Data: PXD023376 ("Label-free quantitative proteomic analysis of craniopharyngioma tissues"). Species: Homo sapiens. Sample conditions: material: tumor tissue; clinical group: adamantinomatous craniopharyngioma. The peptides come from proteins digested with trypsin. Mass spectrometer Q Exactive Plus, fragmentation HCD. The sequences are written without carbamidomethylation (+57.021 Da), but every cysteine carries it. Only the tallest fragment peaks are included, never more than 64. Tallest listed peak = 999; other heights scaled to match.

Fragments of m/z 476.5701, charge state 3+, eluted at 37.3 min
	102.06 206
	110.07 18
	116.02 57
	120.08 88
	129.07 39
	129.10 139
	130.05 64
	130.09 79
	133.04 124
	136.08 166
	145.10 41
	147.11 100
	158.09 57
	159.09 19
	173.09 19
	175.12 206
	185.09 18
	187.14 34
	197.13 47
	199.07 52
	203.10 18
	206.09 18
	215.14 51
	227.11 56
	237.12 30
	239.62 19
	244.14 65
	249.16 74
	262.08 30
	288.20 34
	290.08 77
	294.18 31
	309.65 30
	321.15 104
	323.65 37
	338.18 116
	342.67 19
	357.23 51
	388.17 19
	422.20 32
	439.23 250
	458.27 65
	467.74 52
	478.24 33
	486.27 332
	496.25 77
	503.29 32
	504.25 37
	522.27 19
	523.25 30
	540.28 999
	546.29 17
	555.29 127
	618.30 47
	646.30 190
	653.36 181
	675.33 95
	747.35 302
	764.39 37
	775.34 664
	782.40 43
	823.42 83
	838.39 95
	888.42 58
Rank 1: SRLECEITTYR (99%)
Modified residues: only the fixed ones
Error: +0.7 ppm
Bond coverage: 9 of 10
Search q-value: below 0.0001
Source protein: Keratin, type I cytoskeletal 39 (KRT39, Q6A163)
Residues the ladder does not order: S1-R2
Annotated peaks: y4 (540.28), b6 (775.34), b4 (486.27), a6 (747.35), y3 (439.23), y1 (175.12), Imm-E (102.06), b5 (646.30), y5 (653.36), Imm-Y (136.08), Imm-C(cam) (133.04), y2 (338.18), y2-NH3 (321.15), internal EC (290.08), a4 (458.27), b2 (244.14), b7 (888.42), y1-NH3 (158.09), b2-NH3 (227.11), internal IT (215.14), b3 (357.23), a5 (618.30), internal IT-H2O (197.13), y6 (782.40), y6-H2O (764.39), b5²⁺ (323.65), internal IT-CO (187.14), y3-NH3 (422.20), internal EC-CO (262.08), y4-NH3 (523.25), b6²⁺ (388.17), y4-H2O (522.27), internal TT (203.10), internal TT-H2O (185.09)